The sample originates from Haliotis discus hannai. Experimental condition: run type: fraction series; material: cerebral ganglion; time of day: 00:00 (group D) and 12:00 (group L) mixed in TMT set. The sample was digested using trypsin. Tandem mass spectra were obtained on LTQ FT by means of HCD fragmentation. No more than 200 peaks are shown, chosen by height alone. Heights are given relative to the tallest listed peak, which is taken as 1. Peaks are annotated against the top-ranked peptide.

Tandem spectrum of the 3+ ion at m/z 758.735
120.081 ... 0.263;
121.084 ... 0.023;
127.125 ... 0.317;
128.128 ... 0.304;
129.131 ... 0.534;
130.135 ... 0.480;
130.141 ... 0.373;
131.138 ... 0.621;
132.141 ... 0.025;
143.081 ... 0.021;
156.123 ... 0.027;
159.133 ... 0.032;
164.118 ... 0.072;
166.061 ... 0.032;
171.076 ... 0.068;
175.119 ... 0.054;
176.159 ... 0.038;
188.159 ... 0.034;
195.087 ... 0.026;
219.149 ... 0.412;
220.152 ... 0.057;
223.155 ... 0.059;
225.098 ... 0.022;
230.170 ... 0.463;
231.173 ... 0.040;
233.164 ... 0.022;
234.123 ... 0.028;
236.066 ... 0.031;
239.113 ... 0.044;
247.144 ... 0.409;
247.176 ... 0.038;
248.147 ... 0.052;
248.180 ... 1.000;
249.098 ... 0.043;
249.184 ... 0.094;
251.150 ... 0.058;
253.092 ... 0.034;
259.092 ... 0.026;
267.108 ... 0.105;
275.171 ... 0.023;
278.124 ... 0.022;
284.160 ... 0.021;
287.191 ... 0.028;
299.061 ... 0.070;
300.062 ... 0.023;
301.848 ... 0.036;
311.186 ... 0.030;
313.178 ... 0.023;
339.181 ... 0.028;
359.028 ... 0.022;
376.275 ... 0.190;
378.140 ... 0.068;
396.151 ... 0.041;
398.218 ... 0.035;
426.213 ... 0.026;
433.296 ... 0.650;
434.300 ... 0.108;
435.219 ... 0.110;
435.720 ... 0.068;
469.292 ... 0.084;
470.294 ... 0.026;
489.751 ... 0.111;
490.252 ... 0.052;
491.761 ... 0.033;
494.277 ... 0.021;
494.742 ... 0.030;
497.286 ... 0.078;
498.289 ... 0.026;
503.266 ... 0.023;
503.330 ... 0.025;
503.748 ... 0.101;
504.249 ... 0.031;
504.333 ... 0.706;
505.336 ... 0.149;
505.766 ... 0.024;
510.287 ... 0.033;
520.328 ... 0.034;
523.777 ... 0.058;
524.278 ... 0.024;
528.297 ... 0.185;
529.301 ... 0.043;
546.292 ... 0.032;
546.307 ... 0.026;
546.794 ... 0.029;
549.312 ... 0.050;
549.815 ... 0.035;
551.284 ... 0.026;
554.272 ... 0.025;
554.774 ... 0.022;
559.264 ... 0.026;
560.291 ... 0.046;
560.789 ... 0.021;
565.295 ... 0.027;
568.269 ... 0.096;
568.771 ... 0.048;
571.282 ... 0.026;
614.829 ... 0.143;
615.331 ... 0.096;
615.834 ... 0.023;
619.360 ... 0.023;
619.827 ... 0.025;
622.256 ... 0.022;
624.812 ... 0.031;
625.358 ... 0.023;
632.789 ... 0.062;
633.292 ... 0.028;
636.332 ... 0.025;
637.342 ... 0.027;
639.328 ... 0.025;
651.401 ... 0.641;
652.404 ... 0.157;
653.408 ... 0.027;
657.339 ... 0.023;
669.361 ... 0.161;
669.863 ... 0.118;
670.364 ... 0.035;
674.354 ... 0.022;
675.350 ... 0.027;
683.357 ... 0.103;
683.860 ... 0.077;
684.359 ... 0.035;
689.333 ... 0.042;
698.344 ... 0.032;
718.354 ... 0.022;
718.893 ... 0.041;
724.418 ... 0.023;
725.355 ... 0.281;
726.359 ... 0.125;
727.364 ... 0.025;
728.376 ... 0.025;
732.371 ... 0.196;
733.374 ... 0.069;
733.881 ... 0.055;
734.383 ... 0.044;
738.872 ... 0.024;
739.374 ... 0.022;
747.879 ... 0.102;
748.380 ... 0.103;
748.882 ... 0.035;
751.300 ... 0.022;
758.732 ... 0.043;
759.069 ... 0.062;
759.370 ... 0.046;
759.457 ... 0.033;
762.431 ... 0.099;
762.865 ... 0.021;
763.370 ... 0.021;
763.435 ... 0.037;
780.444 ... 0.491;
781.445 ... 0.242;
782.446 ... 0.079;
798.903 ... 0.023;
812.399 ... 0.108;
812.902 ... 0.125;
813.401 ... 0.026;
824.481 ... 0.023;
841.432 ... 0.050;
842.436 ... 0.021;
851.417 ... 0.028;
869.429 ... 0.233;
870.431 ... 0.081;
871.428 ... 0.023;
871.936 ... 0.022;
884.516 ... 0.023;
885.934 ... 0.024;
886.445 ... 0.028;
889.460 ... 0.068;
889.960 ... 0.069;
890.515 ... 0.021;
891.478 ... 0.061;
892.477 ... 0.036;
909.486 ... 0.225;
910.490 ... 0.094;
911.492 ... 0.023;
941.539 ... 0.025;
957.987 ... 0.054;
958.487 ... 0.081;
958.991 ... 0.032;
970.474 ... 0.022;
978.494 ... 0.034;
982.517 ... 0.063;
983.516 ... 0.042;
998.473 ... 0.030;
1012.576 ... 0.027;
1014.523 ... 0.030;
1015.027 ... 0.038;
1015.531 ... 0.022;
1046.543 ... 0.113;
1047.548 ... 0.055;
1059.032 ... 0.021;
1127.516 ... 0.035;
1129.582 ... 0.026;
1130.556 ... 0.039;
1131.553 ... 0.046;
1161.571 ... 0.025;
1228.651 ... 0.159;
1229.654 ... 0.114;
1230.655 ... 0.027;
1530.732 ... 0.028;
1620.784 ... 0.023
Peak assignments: 376.275 is y1 +K(tmt) | 433.296 is y2 +G | 504.333 is y3 +A | 651.401 is y4 +F | 780.444 is y5 +E | 909.486 is y6 +E | 1046.543 is y7 +H | 523.777 is y7 2+ | 1161.571 is y8 +D | 884.516 is b6 | 941.539 is b7 +G | 1012.576 is b8 +A | 1228.651 is b10 +TD | 614.829 is b10 2+ | 683.357 is b11 2+ +H | 747.879 is b12 2+ +E | 812.399 is b13 2+ +E | 885.934 is b14 2+ +F | 762.431 is y5-H2O | 891.478 is y6-H2O | 1530.732 is y13-H2O | 674.354 is b11-H2O 2+ | 738.872 is b12-H2O 2+ | 758.732 is prec 3+ | 378.140 is int. HEE-H2O | 396.151 is int. HEE | 398.218 is int. FIH | 120.081 is imm F | 230.170 is tag ion | 127.125 is tag reporter | 128.128 is tag reporter | 129.131 is tag reporter | 130.135 is tag reporter | 130.141 is tag reporter | 131.138 is tag reporter | 121.084 is imm F isotope | 132.141 is tag reporter isotope | 231.173 is tag ion isotope | 434.300 is y2 isotope | 505.336 is y3 isotope | 524.278 is y7 2+ isotope | 615.331 is b10 2+ isotope | 615.834 is b10 2+ 2nd isotope | 652.404 is y4 isotope | 653.408 is y4 2nd isotope | 683.860 is b11 2+ isotope | 684.359 is b11 2+ 2nd isotope | 739.374 is b12-H2O 2+ isotope | 748.380 is b12 2+ isotope | 748.882 is b12 2+ 2nd isotope | 759.069 is prec 3+ isotope | 763.435 is y5-H2O isotope | 781.445 is y5 isotope | 782.446 is y5 2nd isotope | 812.902 is b13 2+ isotope | 813.401 is b13 2+ 2nd isotope | 892.477 is y6-H2O isotope | 910.490 is y6 isotope | 911.492 is y6 2nd isotope | 1047.548 is y7 isotope | 1229.654 is b10 isotope | 1230.655 is b10 2nd isotope
Putative IDs:
- (tmt)-VFIHGTGATDHEEFAGK(tmt): almost certain, 99%
PTMs: a TMT 6/10/11-plex tag on the N-terminus and a TMT 6/10/11-plex tag on K17
Calculated monoisotopic mass: 2273.1846 Da
Share of listed intensity explained: 54%
Protein: Hemocyanin type 1 (A0A7R6RYX0)
Observed mass: 2273.183 Da
Order taken from the database: V1-T6